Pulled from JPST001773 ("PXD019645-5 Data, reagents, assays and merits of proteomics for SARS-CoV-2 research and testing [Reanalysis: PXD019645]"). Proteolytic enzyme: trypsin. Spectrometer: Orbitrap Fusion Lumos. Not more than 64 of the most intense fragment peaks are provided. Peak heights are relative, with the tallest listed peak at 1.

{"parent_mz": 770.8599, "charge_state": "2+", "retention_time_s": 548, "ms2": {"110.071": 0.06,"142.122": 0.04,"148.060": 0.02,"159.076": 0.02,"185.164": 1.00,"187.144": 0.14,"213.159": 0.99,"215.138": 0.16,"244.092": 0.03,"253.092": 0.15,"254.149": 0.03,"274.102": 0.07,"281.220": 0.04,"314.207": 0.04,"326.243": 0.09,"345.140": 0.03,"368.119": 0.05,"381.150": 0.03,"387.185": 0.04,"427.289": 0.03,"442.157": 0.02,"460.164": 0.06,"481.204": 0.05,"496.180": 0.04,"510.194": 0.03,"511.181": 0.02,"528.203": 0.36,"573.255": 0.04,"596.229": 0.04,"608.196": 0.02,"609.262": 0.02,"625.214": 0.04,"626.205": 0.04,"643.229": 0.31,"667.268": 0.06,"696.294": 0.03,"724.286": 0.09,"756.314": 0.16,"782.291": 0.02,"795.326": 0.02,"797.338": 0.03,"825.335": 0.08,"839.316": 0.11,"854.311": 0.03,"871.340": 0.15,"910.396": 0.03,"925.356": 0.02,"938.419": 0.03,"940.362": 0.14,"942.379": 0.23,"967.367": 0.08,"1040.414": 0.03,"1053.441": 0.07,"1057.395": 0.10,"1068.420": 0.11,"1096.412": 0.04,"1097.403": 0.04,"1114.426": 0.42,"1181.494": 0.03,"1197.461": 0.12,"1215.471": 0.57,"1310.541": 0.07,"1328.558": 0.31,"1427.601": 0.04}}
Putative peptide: IVITGDADIDHDQE 99%
Modifications: none; Chemical formula: C64H101N17O27; Bond coverage: 10 of 13; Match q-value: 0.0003; Measured neutral mass: 1539.705 Da; Order taken from the database: I1-V2, H11-Q13
Annotated peaks: 110.071 [H immonium]; 148.060 [y1]; 159.076 [internal TG]; 185.164 [a2]; 187.144 [internal IT-CO]; 213.159 [b2]; 215.138 [internal IT]; 244.092 [internal DQ]; 253.092 [internal DH]; 274.102 [internal TGD]; 314.207 [internal VIT]; 326.243 [b3]; 345.140 [internal TGDA]; 368.119 [internal DHD]; 381.150 [internal HDQ]; 387.185 [internal ITGD]; 427.289 [b4]; 481.204 [internal DIDH]; 496.180 [internal DHDQ]; 510.194 [y4-H2O]; 511.181 [y4-NH3]; 528.203 [y4]; 625.214 [y5-H2O]; 626.205 [y5-NH3]; 643.229 [y5]; 756.314 [y6]; 854.311 [y7-NH3]; 871.340 [y7]; 925.356 [y8-NH3]; 942.379 [y8]; 1057.395 [y9]; 1096.412 [y10-H2O]; 1097.403 [y10-NH3]; 1114.426 [y10]; 1197.461 [y11-H2O]; 1215.471 [y11]; 1310.541 [y12-H2O]; 1328.558 [y12]